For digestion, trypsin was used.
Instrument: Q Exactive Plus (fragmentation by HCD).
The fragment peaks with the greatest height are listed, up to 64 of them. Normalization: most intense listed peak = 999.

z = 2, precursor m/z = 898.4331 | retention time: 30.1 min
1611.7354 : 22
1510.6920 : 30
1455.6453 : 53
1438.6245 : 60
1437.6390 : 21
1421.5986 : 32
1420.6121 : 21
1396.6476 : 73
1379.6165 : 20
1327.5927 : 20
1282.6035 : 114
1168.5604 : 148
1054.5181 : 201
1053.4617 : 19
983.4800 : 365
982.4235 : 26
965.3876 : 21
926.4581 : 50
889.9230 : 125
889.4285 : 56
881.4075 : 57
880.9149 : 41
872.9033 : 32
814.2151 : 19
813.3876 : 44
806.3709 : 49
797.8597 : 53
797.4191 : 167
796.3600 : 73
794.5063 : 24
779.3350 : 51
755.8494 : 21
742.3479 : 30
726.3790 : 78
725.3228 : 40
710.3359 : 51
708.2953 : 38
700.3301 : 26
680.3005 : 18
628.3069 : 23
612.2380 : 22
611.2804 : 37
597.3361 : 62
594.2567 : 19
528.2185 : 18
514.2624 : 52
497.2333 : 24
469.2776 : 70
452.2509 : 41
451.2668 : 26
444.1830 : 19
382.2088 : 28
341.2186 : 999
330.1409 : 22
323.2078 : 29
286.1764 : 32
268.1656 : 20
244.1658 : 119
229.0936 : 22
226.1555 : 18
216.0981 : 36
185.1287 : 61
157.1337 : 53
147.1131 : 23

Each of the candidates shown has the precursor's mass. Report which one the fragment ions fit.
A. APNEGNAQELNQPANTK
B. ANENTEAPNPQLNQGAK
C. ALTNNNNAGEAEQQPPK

C.

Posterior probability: 99%
Marked peaks: 147.1131 [y1 +K]; 244.1658 [y2 +P]; 341.2186 [y3 +P]; 469.2776 [y4 +Q]; 597.3361 [y5 +Q]; 726.3790 [y6 +E]; 797.4191 [y7 +A]; 926.4581 [y8 +E]; 983.4800 [y9 +G]; 1054.5181 [y10 +A]; 1168.5604 [y11 +N]; 1282.6035 [y12 +N]; 1396.6476 [y13 +N]; 1510.6920 [y14 +N]; 755.8494 [y14²⁺]; 1611.7354 [y15 +T]; 806.3709 [y15²⁺]; 185.1287 [b2 +AL]; 286.1764 [b3 +T]; 514.2624 [b5 +NN]; 628.3069 [b6 +N]; 742.3479 [b7 +N]; 813.3876 [b8 +A]; 1327.5927 [b13]; 1455.6453 [b14 +Q]; 226.1555 [y2-H2O]; 323.2078 [y3-H2O]; 451.2668 [y4-H2O]; 452.2509 [y4-NH3]; 1379.6165 [y13-NH3]; 797.8597 [y15-NH3²⁺]; 268.1656 [b3-H2O]; 382.2088 [b4-H2O]; 497.2333 [b5-NH3]; 611.2804 [b6-NH3]; 725.3228 [b7-NH3]; 796.3600 [b8-NH3]; 982.4235 [b10-NH3]; 1053.4617 [b11-NH3]; 1437.6390 [b14-H2O]; 1438.6245 [b14-NH3]; 157.1337 [a2]; 889.4285 [precursor-H2O²⁺]; 889.9230 [precursor-NH3²⁺]; 216.0981 [int. TN]; 229.0936 [int. NN]; 330.1409 [int. TNN]; 444.1830 [int. TNNN]